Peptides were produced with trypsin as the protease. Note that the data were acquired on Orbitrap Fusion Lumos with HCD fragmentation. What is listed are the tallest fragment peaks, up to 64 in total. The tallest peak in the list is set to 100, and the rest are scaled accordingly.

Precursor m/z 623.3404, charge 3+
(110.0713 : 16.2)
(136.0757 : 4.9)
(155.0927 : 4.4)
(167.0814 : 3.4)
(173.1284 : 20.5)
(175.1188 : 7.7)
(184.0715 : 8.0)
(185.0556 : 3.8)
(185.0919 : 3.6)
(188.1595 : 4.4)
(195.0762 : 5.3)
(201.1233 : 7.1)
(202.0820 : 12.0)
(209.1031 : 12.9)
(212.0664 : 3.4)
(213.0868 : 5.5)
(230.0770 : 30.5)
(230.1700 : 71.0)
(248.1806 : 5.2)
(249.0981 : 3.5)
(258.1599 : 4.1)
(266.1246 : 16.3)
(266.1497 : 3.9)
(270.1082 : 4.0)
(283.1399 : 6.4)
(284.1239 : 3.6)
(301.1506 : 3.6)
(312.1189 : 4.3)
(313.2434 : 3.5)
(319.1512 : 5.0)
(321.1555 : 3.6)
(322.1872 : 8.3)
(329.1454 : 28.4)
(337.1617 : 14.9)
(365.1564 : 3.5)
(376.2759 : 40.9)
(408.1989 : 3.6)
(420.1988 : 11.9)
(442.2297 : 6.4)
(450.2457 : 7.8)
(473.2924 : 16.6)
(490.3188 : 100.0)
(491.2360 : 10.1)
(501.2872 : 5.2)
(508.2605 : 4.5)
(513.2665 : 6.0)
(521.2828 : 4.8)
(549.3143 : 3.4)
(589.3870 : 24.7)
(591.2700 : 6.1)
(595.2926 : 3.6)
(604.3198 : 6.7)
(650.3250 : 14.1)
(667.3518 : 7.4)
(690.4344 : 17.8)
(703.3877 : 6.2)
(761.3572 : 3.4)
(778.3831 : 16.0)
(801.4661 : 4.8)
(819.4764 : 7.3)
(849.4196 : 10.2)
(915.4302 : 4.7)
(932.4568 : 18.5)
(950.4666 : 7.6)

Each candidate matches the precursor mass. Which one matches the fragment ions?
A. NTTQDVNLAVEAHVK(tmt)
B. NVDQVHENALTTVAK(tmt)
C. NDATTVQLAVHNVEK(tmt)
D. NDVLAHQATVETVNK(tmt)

Pick D, NDVLAHQATVETVNK(tmt). Matches (b and y ions) = 1 for A, 2 for B, 2 for C and 13 for D.

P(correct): 99%
Identified fragments:
y1	376.2759
y2	490.3188
y3	589.3870
y4	690.4344
y5	819.4764
b2	230.0770
b3	329.1454
b4	442.2297
b5	513.2665
b6	650.3250
b7	778.3831
b8	849.4196
b9	950.4666
y2-NH3	473.2924
y5-H2O	801.4661
b2-H2O	212.0664
b3-NH3	312.1189
b7-NH3	761.3572
b9-H2O	932.4568
a2	202.0820
a3	301.1506
internal TV-CO	173.1284
internal TV	201.1233
internal AH	209.1031
internal HQ	266.1246
internal LAH	322.1872
internal AHQ	337.1617
internal AHQA	408.1989
internal LAHQ	450.2457
immonium H	110.0713
intact tag	230.1700